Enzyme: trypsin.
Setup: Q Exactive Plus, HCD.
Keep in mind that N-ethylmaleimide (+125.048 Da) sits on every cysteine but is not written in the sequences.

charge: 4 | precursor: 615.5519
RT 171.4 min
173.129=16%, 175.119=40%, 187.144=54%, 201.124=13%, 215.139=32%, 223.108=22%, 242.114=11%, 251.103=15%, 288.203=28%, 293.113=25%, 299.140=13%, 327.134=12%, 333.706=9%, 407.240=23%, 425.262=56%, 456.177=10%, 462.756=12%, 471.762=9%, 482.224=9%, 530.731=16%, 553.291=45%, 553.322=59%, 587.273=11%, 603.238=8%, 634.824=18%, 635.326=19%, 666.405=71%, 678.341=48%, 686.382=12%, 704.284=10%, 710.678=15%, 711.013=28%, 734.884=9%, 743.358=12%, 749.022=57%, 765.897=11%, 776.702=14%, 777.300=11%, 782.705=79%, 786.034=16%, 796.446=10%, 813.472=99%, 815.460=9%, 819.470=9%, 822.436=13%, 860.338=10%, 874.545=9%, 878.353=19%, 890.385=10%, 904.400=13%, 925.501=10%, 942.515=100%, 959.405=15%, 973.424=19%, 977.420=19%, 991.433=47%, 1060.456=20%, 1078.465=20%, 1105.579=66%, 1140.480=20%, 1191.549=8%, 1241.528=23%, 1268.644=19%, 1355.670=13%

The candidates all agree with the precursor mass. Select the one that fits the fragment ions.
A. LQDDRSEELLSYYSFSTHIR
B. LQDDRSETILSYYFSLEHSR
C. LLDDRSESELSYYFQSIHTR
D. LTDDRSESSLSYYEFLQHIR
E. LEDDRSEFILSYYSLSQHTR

D - LTDDRSESSLSYYEFLQHIR.

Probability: 99%
Assigned peaks: y1 (175.119) | y2 (288.203) | y3 (425.262) | y4 (553.322) | y5 (666.405) | y5(2+) (333.706) | y6 (813.472) | y6(2+) (407.240) | y7 (942.515) | y7(2+) (471.762) | y8 (1105.579) | y8(2+) (553.291) | y9 (1268.644) | y9(2+) (634.824) | y10 (1355.670) | y10(2+) (678.341) | y11(2+) (734.884) | y17(3+) (710.678) | y18(3+) (749.022) | y19(3+) (782.705) | b2 (215.139) | b8 (904.400) | b9 (991.433) | b11 (1191.549) | y6-NH3 (796.446) | y7-H2O(2+) (462.756) | b9-H2O (973.424) | b11-H2O(2+) (587.273) | a2 (187.144) | internal-SL-CO (173.129) | internal-SL (201.124) | internal-SY-CO (223.108) | internal-SY (251.103) | internal-YE (293.113) | internal-YY-CO (299.140) | internal-YY (327.134) | internal-YYE (456.177) | y9(2+)+i (635.326) | y17(3+)+i (711.013)